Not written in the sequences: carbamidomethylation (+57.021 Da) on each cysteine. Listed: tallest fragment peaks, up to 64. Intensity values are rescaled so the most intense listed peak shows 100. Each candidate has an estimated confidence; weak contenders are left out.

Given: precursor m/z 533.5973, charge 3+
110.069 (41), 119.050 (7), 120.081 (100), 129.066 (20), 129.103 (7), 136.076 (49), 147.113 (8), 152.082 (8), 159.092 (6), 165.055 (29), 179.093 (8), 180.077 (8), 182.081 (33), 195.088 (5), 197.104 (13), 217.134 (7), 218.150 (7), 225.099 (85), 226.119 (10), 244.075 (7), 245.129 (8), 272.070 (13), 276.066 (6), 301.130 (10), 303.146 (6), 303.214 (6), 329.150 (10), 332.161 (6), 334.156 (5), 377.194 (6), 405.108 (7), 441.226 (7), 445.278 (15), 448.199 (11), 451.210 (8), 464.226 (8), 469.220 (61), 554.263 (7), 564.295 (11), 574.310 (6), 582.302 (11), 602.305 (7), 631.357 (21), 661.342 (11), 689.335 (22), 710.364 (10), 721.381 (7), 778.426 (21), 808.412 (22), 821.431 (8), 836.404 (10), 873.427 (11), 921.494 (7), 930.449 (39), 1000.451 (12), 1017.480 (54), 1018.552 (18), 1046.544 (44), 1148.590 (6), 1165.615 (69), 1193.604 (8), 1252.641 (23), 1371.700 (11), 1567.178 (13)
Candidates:
* HSPFLSGYRPQFY: 99%
Modified residues: none
Formula: C77H103N19O19
Theoretical neutral mass: 1597.7678 Da
Error: +1.4 ppm
Share of listed intensity explained: 50%
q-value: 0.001
Source protein: Elongation factor Tu (tufA, A0A0B7GXP9)
Location: 321-333
Specificity: one end was not made by the enzyme
Peak identities: 120.081 Imm-F | 225.099 b2 | 469.220 b4 | 1017.480 y8 | 136.076 Imm-Y | 930.449 y7 | 182.081 y1 | 197.104 a2 | 1000.451 y8-NH3 | 564.295 b5-H2O | 873.427 y6 | 582.302 b5 | 226.119 internal PQ | 329.150 y2 | 710.364 y5 | 245.129 internal PF | 464.226 internal SGYR | 451.210 b4-H2O | 441.226 a4 | 217.134 internal PF-CO | 554.263 y4 | 332.161 internal SPF | 377.194 internal GYR

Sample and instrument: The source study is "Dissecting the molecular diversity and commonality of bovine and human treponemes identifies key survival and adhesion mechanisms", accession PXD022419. Recorded for this sample: organism: Treponema phagedenis; material: cell pellet. The sample was digested using trypsin. MS used: Q Exactive.